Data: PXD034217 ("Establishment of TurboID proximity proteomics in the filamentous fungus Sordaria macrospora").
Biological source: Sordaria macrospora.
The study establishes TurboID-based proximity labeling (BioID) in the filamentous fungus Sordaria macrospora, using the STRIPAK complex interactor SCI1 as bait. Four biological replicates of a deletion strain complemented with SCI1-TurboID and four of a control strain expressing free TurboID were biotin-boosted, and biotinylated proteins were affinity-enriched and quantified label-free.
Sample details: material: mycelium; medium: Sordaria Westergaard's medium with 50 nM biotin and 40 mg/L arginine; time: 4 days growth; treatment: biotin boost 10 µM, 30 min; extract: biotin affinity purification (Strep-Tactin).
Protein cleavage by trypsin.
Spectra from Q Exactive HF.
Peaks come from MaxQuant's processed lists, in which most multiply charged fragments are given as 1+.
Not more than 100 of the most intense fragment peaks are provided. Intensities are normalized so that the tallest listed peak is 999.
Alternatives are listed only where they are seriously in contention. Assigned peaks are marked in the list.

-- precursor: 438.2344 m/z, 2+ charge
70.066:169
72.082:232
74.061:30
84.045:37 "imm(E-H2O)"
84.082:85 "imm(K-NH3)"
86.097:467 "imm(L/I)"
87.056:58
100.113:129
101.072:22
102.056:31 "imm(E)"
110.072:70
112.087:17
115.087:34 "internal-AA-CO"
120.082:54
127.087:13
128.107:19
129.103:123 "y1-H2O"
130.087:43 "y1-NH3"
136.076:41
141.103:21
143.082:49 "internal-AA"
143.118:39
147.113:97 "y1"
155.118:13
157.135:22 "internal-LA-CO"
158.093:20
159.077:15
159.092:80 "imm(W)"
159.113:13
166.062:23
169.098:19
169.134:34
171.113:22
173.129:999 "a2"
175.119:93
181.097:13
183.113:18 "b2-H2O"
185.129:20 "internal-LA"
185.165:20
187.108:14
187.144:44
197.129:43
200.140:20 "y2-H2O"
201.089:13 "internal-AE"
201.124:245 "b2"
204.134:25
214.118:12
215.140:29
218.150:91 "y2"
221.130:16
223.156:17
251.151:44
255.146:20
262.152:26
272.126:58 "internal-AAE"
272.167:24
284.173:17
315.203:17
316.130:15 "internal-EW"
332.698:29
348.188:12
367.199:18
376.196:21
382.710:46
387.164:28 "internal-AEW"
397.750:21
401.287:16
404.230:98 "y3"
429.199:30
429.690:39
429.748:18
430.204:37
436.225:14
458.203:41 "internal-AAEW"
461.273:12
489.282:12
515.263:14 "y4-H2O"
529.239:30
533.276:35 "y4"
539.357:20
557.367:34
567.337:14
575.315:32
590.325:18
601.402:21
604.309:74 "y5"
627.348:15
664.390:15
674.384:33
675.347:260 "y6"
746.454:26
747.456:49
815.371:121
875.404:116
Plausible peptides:
  SLAAEWAK - 0.99
Modifications: none
Chemical formula: C40H62N10O12
Calculated mass: 874.4549 Da
Precursor mass error: -0.7 ppm
Bond coverage: 6 of 7
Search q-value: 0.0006
Species: Sordaria macrospora